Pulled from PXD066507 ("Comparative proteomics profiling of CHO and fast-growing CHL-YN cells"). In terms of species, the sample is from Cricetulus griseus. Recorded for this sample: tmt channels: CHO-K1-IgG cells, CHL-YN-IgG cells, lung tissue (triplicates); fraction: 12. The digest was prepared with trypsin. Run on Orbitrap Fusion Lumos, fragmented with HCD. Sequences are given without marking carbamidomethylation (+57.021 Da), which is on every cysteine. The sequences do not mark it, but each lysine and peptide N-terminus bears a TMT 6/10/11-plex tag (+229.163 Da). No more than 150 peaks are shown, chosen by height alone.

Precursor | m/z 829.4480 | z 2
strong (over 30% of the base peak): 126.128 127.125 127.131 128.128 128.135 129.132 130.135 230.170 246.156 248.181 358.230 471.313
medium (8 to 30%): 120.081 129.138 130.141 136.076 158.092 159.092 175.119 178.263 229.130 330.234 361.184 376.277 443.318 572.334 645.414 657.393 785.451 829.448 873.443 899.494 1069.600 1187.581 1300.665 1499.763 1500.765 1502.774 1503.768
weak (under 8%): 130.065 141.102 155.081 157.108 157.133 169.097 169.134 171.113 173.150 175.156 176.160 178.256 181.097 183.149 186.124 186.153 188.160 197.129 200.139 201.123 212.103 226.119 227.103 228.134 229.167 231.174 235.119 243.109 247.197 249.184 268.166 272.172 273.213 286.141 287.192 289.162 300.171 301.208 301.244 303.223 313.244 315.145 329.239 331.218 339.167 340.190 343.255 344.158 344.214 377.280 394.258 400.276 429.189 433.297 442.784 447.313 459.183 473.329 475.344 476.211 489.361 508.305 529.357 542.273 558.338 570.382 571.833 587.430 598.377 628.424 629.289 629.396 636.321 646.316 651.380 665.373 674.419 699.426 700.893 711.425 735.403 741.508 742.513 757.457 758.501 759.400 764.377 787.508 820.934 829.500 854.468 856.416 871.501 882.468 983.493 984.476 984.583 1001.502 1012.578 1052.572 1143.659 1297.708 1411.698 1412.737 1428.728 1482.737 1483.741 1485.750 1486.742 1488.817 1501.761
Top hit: QIWQNLGLDDAR
Confidence: 0.99
Modified residues: only the fixed ones | Chemical formula: C70[13C]4H117N20[15N]O22 | Calculated mass: 1656.8787 Da | Precursor error: +1.7 ppm | Share of listed intensity explained: 72% | Backbone bonds with an ion: 11 of 11 | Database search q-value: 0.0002 | From protein: Alanine--tRNA ligase (Aars1, G3IG23) | Location: 154-165 | Protein's organism: Cricetulus griseus | Neutral mass: 1656.881 Da
Peak annotations: [(126.128, "tag reporter"), (127.125, "tag reporter"), (127.131, "tag reporter"), (128.128, "tag reporter"), (128.135, "tag reporter"), (129.132, "tag reporter"), (129.138, "tag reporter"), (130.135, "tag reporter"), (130.141, "tag reporter"), (157.108, "y1-H2O"), (158.092, "y1-NH3"), (159.092, "Imm-W"), (171.113, "internal-LG"), (175.119, "y1"), (200.139, "internal-NL-CO"), (228.134, "internal-NL"), (229.130, "y2-NH3"), (230.170, "intact tag"), (231.174, "intact tag 13C"), (243.109, "internal-QN"), (246.156, "y2"), (286.141, "internal-GLD"), (300.171, "internal-IW"), (315.145, "y6-NH3^2"), (330.234, "a1"), (344.158, "y3-NH3"), (358.230, "b1"), (361.184, "y3"), (429.189, "internal-WQN"), (443.318, "a2"), (459.183, "y4-NH3"), (471.313, "b2"), (476.211, "y4"), (542.273, "internal-IWQN"), (629.289, "y6-NH3"), (629.396, "a3"), (646.316, "y6"), (657.393, "b3"), (757.457, "a4"), (759.400, "y7"), (785.451, "b4"), (820.934, "precursor-NH3^2"), (829.448, "precursor^2"), (856.416, "y8-NH3"), (871.501, "a5"), (873.443, "y8"), (882.468, "b5-NH3"), (899.494, "b5"), (983.493, "y9-H2O"), (984.476, "y9-NH3"), (984.583, "a6"), (1001.502, "y9"), (1012.578, "b6"), (1052.572, "b7-NH3"), (1069.600, "b7"), (1187.581, "y10"), (1297.708, "b9"), (1300.665, "y11"), (1412.737, "b10")]